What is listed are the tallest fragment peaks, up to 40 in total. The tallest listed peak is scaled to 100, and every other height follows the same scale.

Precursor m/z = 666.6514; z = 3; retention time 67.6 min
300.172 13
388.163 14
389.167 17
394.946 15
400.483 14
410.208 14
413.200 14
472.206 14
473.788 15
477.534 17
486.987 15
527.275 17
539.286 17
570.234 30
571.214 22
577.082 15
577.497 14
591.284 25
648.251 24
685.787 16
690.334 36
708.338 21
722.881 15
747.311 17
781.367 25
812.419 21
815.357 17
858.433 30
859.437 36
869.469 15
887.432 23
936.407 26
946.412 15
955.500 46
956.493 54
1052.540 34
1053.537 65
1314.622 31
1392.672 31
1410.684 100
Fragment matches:
m/z 591.284: y5
m/z 858.433: y8
m/z 955.500: y9
m/z 1052.540: y10
m/z 815.357: b7
m/z 946.412: b8
m/z 410.208: b4-18
m/z 570.234: b5-18
m/z 571.214: b5-17
m/z 388.163: internal C(cam)LN
Potential peptides:
* AQVEC(cam)LNMPPPAVMDPTK (prob. 90%)
PTMs: carbamidomethylation on C5
Molecular formula: C85H140N22O27S3
Calculated monoisotopic mass: 1996.9420 Da
Error: -4.8 ppm
Intensity explained: 25%
Bonds covered: 5 of 17
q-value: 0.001
Protein: Apolipoprotein M (A0A8D0DDP5)
Position in protein: 158-175
Neutral mass: 1996.932 Da

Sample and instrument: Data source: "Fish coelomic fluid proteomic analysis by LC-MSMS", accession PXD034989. Digestion of the proteins employed trypsin. MS instrument: timsTOF Pro.